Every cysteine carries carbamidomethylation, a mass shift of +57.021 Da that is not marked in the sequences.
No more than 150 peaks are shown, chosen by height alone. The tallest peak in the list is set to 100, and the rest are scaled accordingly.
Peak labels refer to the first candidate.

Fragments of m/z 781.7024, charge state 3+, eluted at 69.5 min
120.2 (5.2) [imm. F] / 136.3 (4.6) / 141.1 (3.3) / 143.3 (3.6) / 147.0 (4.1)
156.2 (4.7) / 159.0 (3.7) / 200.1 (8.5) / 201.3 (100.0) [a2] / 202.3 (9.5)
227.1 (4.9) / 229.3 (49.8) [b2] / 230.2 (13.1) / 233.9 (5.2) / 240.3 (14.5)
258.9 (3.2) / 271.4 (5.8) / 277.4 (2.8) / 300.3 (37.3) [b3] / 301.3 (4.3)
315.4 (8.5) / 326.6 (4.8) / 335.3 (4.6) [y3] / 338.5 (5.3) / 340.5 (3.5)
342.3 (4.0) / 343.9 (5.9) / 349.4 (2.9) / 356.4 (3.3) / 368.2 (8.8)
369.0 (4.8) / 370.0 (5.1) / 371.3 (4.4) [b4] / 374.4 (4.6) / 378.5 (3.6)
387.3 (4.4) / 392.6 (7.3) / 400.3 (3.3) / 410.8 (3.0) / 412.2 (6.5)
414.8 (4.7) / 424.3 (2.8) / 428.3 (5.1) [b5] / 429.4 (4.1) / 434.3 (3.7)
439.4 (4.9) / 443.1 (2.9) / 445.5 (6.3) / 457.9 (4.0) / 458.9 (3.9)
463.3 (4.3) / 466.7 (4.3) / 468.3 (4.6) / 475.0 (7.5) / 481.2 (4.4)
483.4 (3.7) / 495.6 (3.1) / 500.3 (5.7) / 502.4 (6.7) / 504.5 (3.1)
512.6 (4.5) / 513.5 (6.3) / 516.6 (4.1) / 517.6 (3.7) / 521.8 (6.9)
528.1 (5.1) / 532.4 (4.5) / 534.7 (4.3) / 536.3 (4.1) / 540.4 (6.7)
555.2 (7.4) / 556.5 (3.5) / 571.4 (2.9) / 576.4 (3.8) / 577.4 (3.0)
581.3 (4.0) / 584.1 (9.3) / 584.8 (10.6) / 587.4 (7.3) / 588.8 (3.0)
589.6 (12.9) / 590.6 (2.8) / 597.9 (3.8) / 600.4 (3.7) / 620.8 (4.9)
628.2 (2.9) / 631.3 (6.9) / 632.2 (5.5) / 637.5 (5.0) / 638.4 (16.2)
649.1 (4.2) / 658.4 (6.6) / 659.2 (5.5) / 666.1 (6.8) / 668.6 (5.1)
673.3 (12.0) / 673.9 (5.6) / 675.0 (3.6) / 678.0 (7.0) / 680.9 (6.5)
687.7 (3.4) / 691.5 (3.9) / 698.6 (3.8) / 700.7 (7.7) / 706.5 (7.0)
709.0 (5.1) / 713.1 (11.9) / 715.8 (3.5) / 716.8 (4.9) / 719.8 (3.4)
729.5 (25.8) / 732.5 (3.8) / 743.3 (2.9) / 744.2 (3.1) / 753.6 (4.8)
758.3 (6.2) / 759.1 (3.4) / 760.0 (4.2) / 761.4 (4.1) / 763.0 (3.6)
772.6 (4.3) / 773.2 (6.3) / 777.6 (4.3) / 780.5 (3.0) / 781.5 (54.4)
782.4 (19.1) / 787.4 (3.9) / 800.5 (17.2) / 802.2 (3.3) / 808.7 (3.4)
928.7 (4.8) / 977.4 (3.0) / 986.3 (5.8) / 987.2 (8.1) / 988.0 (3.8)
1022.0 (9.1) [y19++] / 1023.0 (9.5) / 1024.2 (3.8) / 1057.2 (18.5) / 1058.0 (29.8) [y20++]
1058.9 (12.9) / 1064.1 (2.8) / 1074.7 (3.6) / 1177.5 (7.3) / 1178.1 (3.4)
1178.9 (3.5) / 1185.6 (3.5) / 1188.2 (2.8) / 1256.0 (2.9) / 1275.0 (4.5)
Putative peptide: DIAAGDFIEHAEFSGNLYGTSK as its M+1 isotope 60% / DIAAGDFIEHAEFSGN[Deamidated]LYGTSK 25%
Protein's organism: Mus musculus

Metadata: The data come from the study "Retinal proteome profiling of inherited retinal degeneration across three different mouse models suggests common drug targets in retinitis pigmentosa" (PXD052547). Sample species: Mus musculus. Conditions of this sample: material: retina; genotype: RhoP23H/WT heterozygous; health: retinitis pigmentosa model (autosomal dominant). Peptides were generated by digestion with trypsin. Spectra were recorded on Orbitrap Fusion Lumos using HCD fragmentation. Expect fragment mass errors of up to 0.5 m/z.